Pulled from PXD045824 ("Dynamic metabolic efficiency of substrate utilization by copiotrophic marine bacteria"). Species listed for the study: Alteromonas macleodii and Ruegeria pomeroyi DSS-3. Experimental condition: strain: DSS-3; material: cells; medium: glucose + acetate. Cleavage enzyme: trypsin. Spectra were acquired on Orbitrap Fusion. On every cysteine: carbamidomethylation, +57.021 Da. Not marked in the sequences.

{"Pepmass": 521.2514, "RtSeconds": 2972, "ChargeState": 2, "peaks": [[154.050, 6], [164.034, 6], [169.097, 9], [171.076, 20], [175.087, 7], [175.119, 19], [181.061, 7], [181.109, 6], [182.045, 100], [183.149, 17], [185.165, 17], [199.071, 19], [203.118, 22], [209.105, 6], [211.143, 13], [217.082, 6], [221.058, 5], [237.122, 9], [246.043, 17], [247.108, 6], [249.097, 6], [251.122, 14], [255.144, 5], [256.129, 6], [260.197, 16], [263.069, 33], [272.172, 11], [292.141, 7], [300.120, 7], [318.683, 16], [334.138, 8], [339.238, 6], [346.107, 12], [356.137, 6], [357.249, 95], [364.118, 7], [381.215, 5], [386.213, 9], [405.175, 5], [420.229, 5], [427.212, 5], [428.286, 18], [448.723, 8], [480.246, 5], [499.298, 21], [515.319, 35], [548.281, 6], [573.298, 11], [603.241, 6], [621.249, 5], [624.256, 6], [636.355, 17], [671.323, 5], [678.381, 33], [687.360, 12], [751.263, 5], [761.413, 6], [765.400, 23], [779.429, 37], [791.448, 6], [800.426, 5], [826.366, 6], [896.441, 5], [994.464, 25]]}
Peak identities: y2 at 260.197, y3 at 357.249, y4 at 428.286, y5 at 515.319, y6 at 678.381, y7 at 779.429, b2 at 263.069, b3 at 364.118, y3-H2O at 339.238, y7-H2O at 761.413, y7-H2O++ at 381.215, b2-CH4SO at 199.071, b3-CH4SO at 300.120, b3-H2O at 346.107, b6-CH4SO at 621.249, internal SAP at 256.129
Interpretation: DM(ox)TYSAPLK
Probability correct: 0.99
Also possible: none found
Formula: C45H72N10O16S
Backbone bonds with an ion: 6 of 8
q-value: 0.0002
Protein: DNA-directed RNA polymerase subunit beta (rpoB, Q5LMQ5)
Taxon: Ruegeria pomeroyi
Observed mass: 1040.488 Da
Order not fixed by the main ion series: D1-M2, L8-K9